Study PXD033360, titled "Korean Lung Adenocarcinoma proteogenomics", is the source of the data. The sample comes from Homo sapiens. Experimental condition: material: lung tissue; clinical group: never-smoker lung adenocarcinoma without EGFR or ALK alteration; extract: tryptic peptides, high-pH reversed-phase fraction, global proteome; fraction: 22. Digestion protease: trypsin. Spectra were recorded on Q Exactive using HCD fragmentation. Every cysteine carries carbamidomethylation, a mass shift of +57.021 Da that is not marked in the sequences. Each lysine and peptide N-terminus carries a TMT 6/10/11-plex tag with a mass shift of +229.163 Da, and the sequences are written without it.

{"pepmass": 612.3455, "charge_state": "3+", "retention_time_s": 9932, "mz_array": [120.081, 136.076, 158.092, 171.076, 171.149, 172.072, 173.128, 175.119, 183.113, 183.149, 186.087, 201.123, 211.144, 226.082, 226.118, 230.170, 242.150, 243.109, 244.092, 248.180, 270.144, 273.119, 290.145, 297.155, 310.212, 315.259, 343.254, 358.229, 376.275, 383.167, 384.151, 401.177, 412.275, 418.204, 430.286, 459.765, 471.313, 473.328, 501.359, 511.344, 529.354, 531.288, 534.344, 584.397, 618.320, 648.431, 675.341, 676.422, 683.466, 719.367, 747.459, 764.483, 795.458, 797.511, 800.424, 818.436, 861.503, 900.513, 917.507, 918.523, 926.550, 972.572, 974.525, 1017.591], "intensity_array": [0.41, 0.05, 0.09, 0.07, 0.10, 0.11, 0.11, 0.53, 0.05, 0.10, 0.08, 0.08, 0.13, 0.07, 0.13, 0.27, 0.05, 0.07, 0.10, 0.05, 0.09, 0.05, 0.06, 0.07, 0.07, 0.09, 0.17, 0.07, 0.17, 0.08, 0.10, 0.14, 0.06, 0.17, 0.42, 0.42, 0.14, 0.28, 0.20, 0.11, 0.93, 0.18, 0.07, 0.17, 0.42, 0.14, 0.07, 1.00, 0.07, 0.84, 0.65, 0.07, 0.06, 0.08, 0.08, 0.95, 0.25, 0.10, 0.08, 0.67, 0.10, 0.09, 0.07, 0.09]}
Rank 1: LSVFANGVVTSIQDR
Chance of being right: 0.99
Modified residues: only the fixed ones; Molecular formula: C78[13C]4H136N21[15N]O25; Error: -0.3 ppm; Bond coverage: 14 of 14; Taxon: Homo sapiens; Measured neutral mass: 1834.015 Da; Stretches of unproven order: none
Explained peaks:
120.081,Imm-F
158.092,y1-NH3
172.072,int NG
173.128,int VT-CO
175.119,y1
183.113,int VT-H2O
186.087,int AN
201.123,int VT
230.170,intact tag
242.150,int IQ
243.109,int ANG
244.092,int QD
273.119,y2-NH3
290.145,y2
315.259,a1
343.254,b1
401.177,y3-NH3
412.275,b2-H2O
418.204,y3
430.286,b2
501.359,a3
511.344,b3-H2O
529.354,b3
531.288,y4
618.320,y5
648.431,a4
676.422,b4
719.367,y6
747.459,b5
800.424,y7-H2O
818.436,y7
861.503,b6
900.513,b7-H2O
917.507,y8
918.523,b7
974.525,y9
1017.591,b8